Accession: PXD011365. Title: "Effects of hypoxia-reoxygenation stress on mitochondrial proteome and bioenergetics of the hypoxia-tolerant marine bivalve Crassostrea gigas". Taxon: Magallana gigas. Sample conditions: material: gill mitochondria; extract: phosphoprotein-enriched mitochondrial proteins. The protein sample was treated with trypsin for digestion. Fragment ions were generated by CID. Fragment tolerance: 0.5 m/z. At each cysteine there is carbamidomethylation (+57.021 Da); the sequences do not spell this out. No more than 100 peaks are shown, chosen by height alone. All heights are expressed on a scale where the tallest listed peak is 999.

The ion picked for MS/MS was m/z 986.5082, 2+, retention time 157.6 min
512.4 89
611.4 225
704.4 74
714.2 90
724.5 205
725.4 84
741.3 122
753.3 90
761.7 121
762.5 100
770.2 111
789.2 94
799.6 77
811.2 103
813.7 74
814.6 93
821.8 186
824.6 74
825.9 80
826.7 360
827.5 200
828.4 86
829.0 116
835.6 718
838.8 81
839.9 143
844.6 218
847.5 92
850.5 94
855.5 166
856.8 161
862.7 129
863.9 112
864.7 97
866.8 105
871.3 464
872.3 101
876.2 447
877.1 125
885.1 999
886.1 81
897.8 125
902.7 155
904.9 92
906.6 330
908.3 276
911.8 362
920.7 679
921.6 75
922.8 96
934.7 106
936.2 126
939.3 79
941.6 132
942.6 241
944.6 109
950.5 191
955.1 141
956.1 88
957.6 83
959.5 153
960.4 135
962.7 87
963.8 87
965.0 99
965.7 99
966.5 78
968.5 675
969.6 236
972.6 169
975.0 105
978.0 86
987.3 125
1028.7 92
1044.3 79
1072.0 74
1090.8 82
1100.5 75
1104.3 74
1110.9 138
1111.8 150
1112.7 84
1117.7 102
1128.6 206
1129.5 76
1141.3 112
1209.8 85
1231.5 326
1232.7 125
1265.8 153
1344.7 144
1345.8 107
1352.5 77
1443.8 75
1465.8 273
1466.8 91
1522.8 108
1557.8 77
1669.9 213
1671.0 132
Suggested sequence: GPFLNVINCLHSLGFVAN (prob. 99%)
Modified residues: only the fixed ones
Formula: C90H138N24O24S
Theoretical neutral mass: 1971.0037 Da
Bonds covered: 14 of 17
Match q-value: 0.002
Specificity: one end was not made by the enzyme
Ion assignments: 611.4 b6-NH3, 741.3 b7, 827.5 a8 or y8-NH3, 835.6 b15++, 844.6 y8, 855.5 b8, 885.1 b16++, 920.7 b17++, 957.6 y9, 1117.7 y10, 1128.6 b10, 1129.5 b10 13C, 1231.5 y11, 1232.7 y11 13C, 1265.8 b11, 1344.7 y12, 1345.8 y12 13C, 1352.5 b12, 1443.8 y13, 1465.8 b13, 1466.8 b13 13C, 1522.8 b14, 1557.8 y14, 1669.9 b15